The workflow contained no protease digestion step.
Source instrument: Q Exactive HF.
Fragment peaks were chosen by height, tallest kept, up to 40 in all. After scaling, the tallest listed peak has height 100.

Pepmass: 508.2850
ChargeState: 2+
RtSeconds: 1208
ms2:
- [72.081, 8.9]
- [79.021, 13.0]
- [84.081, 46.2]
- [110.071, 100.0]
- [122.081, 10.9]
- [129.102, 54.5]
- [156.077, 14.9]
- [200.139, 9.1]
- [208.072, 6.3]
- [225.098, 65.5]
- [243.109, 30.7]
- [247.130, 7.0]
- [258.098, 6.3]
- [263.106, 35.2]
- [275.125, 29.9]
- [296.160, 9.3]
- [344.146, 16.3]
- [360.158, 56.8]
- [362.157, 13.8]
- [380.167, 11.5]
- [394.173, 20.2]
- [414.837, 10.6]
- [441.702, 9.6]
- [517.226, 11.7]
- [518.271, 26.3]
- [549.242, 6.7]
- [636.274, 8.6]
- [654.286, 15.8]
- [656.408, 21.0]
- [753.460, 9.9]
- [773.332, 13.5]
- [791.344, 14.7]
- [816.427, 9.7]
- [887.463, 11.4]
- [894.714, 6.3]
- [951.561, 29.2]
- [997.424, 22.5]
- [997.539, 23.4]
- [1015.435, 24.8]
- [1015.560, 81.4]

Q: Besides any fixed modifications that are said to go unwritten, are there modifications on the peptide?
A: Yes; oxidation on M9.

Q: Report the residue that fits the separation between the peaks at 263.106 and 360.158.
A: The interval measures 97.052 and matches proline (P), residue mass 97.053.

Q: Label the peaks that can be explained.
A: parent = 1015.56 | y(3) = 360.16 | K-NH3 immonium = 84.08 | y(2) = 263.11 | b(6) = 656.41 | y(8) = 887.46 | b(7) = 753.46 | y(7) = 816.43 | y(3)-CH4SO = 296.16 | b(2) = 200.14

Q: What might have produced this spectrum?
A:
- KAKKEAPPM(+15.99) [secure, 99%]